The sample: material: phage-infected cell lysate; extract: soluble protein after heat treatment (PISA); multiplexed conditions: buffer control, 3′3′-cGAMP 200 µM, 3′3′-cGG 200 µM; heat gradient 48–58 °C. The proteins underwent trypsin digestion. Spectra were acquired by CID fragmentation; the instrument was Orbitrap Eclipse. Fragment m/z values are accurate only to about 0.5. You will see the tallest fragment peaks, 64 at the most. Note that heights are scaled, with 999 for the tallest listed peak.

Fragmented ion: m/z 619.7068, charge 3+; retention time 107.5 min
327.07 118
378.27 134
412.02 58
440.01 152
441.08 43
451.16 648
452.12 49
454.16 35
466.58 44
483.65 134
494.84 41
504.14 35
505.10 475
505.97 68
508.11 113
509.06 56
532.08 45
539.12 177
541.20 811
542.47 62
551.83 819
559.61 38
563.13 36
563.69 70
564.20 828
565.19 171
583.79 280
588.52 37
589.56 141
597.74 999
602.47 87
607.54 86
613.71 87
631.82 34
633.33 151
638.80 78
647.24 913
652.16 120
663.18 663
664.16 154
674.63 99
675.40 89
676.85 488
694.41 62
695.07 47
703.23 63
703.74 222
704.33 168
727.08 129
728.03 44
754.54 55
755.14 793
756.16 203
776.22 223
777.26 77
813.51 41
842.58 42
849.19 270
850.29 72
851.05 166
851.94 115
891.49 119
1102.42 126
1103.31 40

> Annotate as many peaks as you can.
451.16: y1+, 564.20: y2+, 663.18: y3+, 776.22: y4+, 891.49: y5+, 1102.42: y7+, 551.83: y7++, 676.85: y9++, 505.10: b2+, 755.14: b4+, 378.27: b4++, 483.65: b6++, 541.20: b7++, 597.74: b8++, 647.24: b9++, 703.74: b10++, 613.71: prec-H2O+++, 452.12: y1+ iso1, 505.97: b2+ iso1, 565.19: y2+ iso1, 664.16: y3+ iso1, 756.16: b4+ iso1, 777.26: y4+ iso1, 1103.31: y7+ iso1

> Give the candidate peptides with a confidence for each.
(+304.21)-AEIHPNDIVIK(+304.21), 99%

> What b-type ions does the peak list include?
b2, b4, b6, b7, b8, b9 and b10.

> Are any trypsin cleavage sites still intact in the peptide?
It has none.

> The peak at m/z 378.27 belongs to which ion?
m/z: 378.27 | Ion: b4++ | Description: the first 4 residues (AEIH), charge 2+